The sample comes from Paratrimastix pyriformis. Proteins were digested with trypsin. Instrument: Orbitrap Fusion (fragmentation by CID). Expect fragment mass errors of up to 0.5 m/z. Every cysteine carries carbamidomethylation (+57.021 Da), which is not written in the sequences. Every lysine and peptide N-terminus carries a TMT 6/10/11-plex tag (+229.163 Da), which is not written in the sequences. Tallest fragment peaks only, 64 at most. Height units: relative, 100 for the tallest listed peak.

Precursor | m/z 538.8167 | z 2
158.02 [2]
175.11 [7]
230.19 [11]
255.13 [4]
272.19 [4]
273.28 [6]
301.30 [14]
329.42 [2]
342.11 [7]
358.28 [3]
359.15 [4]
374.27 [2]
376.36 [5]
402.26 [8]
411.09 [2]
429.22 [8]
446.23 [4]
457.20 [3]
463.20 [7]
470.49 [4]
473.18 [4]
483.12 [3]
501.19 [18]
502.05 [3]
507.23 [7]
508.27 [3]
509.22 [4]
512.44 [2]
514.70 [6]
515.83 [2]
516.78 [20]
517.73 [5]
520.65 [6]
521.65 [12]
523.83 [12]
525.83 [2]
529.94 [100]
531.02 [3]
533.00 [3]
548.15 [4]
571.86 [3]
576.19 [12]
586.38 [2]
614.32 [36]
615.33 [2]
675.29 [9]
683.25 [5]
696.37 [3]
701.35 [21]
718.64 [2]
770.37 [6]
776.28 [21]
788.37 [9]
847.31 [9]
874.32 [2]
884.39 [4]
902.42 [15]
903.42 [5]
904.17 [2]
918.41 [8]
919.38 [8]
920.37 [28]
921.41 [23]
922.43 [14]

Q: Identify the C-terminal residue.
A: The residue is arginine (R).

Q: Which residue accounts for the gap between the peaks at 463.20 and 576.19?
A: The spacing of 112.99 matches leucine or isoleucine (L/I), whose residue mass is 113.08.

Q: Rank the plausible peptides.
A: ATVLSSNR
Confidence: 0.99
Other candidates: none found

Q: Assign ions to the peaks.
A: 158.02 -> y1-NH3, 175.11 -> y1, 273.28 -> a1, 301.30 -> b1, 359.15 -> y3-NH3, 374.27 -> a2, 402.26 -> b2, 463.20 -> y4, 473.18 -> a3, 501.19 -> b3, 502.05 -> b3 M+1, 529.94 -> precursor-H2O++, 576.19 -> y5, 586.38 -> a4, 614.32 -> b4, 615.33 -> b4 M+1, 675.29 -> y6, 701.35 -> b5, 770.37 -> b6-H2O, 776.28 -> y7, 788.37 -> b6, 884.39 -> b7-H2O, 902.42 -> b7, 903.42 -> b7 M+1

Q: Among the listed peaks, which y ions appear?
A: y1, y4, y5, y6 and y7.